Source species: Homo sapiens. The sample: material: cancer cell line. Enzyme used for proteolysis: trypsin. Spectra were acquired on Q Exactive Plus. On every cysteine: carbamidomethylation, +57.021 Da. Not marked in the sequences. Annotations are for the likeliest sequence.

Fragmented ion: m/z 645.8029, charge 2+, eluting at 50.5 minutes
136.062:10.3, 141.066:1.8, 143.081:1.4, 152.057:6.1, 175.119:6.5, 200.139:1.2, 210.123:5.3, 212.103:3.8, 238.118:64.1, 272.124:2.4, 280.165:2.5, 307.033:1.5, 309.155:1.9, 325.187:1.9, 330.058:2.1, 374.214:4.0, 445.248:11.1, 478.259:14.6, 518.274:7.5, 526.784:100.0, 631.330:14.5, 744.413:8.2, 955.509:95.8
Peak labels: 175.119 is y1, 374.214 is y3, 445.248 is y4, 631.330 is y5, 744.413 is y6, 955.509 is y8, 478.259 is y8++, 526.784 is y9++, 518.274 is y9-NH3++, 141.066 is b2-H3PO4, 238.118 is b3-H3PO4, 143.081 is internal AA, 212.103 is internal PN, 309.155 is internal PPN, 325.187 is internal PNL
Peptide matches:
- S(+79.97)APPNLWAAQR (very high, 99%)
PTMs: phosphorylation on S1; Monoisotopic mass: 1289.5918 Da; Precursor error: -0.4 ppm; Bond coverage: 7 of 10; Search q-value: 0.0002; From protein: Bcl2-associated agonist of cell death (BAD, Q92934); Residues: 99-109; Taxon: Homo sapiens; Residues the ladder does not order: S1-A2, P4-N5, A9-Q10